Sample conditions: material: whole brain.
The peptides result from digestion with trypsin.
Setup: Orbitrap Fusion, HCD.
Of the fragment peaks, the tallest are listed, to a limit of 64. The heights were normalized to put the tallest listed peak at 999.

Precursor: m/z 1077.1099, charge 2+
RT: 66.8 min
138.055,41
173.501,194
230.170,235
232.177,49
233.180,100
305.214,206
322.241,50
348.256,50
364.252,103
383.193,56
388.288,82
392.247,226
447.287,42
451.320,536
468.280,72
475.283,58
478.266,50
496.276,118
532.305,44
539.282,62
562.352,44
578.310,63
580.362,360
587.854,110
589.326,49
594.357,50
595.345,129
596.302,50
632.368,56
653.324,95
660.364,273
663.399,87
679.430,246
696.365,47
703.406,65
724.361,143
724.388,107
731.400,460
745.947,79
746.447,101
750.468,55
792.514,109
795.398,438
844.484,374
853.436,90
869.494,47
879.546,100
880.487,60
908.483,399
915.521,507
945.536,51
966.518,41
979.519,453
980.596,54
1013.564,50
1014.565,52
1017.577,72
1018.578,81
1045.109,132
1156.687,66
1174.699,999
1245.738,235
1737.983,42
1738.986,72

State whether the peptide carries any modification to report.
Yes, the peptide is modified: a TMTpro tag on the N-terminus, oxidation on M2 and a TMTpro tag on K16.

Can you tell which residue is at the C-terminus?
Lysine, K.

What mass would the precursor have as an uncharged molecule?
2152.205 Da, which is the difference m/z − 1.00728 multiplied by 2.

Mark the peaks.
* 451.32 = y1 +K[TMTpro]
* 580.36 = y2 +E
* 679.43 = y3 +V
* 792.51 = y4 +L
* 879.55 = y5 +S
* 980.60 = y6 +T
* 1174.70 = y8 +PP
* 587.85 = y8²⁺
* 1245.74 = y9 +A
* 392.25 = b1 +[TMTpro]-S
* 539.28 = b2 +M[Oxidation]
* 596.30 = b3 +G
* 653.32 = b4 +G
* 724.36 = b5 +A
* 795.40 = b6 +A
* 908.48 = b7 +I
* 979.52 = b8 +A
* 562.35 = y2-H2O
* 1156.69 = y8-H2O
* 475.28 = b2-CH4SO
* 532.31 = b3-CH4SO
* 589.33 = b4-CH4SO
* 660.36 = b5-CH4SO
* 731.40 = b6-CH4SO
* 844.48 = b7-CH4SO
* 915.52 = b8-CH4SO
* 364.25 = a1
* 696.37 = a5
* 880.49 = a7
* 1045.11 = precursor-CH4SO²⁺
* 383.19 = int PPTS
* 496.28 = int PPTSL
* 595.35 = int PPTSLV
* 305.21 = whole tag

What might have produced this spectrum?
[TMTpro]-SM[Oxidation]GGAAIAPPTSLVEK[TMTpro] [confident, 99%]

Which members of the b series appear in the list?
b1, b2, b3, b4, b5, b6, b7 and b8.

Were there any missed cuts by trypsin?
Zero.